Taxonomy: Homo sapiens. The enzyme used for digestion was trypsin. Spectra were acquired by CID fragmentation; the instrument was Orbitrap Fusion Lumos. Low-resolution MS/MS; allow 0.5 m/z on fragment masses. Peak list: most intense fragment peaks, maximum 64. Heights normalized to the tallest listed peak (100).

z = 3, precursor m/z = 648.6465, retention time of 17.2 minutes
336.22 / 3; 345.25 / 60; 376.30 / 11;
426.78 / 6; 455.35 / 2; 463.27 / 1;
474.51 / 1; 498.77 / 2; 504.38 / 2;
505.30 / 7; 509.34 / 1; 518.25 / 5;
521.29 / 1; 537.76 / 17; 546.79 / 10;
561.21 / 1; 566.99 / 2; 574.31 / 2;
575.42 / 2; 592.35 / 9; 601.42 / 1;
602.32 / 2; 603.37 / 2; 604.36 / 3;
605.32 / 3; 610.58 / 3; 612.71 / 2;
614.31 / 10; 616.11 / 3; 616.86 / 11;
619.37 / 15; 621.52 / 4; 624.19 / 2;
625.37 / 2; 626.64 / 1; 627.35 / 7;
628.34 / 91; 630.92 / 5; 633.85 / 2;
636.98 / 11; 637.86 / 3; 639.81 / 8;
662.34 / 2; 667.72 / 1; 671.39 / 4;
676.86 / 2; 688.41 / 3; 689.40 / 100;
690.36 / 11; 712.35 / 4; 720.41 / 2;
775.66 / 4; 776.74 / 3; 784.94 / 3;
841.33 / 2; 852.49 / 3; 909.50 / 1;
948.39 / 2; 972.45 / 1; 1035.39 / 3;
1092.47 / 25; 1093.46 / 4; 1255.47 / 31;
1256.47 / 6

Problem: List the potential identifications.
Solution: (+229.16)-ESENSGDSGYPSEK(+229.16)
Estimated confidence: 99%

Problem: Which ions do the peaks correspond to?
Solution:
* 345.25 = y4++ or b4++
* 376.30 = y1
* 426.78 = y5++
* 455.35 = y6++
* 498.77 = y7++
* 505.30 = y2
* 518.25 = b8++
* 537.76 = b9-H2O++
* 546.79 = b9++
* 592.35 = y3
* 619.37 = b10-H2O++ or y10-H2O++
* 628.34 = y10++ or b10++
* 689.40 = y4
* 690.36 = y4 13C
* 852.49 = y5
* 909.50 = y6
* 948.39 = b7
* 1035.39 = b8
* 1092.47 = b9
* 1093.46 = b9 13C
* 1255.47 = b10 or y10

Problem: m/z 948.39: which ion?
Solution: At m/z 948.39 the ion is b7, which denotes the first 7 residues (ESENSGD), charge 1+.

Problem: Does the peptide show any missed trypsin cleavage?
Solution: No missed cleavages.

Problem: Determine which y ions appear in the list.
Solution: y1, y2, y3, y4, y5, y6 and y7.